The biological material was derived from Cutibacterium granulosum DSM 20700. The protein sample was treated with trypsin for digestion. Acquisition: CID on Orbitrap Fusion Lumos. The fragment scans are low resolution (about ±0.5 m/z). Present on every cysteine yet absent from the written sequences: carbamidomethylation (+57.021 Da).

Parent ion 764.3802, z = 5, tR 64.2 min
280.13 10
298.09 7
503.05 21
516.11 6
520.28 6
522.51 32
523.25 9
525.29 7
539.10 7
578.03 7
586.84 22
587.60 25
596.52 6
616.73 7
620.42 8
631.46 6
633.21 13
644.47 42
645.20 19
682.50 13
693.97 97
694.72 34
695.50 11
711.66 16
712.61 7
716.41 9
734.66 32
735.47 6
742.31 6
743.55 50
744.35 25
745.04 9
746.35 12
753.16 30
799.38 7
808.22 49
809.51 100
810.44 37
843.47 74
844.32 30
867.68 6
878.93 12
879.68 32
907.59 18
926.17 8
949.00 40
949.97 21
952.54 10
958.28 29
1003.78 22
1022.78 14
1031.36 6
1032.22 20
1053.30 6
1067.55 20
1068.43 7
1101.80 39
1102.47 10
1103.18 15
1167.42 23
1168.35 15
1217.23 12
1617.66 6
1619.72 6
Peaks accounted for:
809.51  b14++
693.97  y12++
843.47  y15++
743.55  y13++
808.22  y14++
644.47  y11++
949.00  b17-H2O++
734.66  y20+++
522.51  y9++
753.16  b13++
958.28  b17++ or b26+++
1167.42  b21++
586.84  y10++ or b10-H2O++
503.05  b9++
907.59  b16++
878.93  y16++
952.54  y17++
1102.47  b20++
926.17  b25+++
620.42  y5-H2O
525.29  y4
1031.36  b18++
1617.66  b14
631.46  b11++
ID: N[Deamidated]GVHTLDHEWAENLPVTFAAEVVDEPGNHIPRPR - 70%; else NGVHTLDHEWAEN[Deamidated]LPVTFAAEVVDEPGNHIPRPR - 10%; else anything else - 20%
The fragments leave the site open.
Neutral mass: 3816.865 Da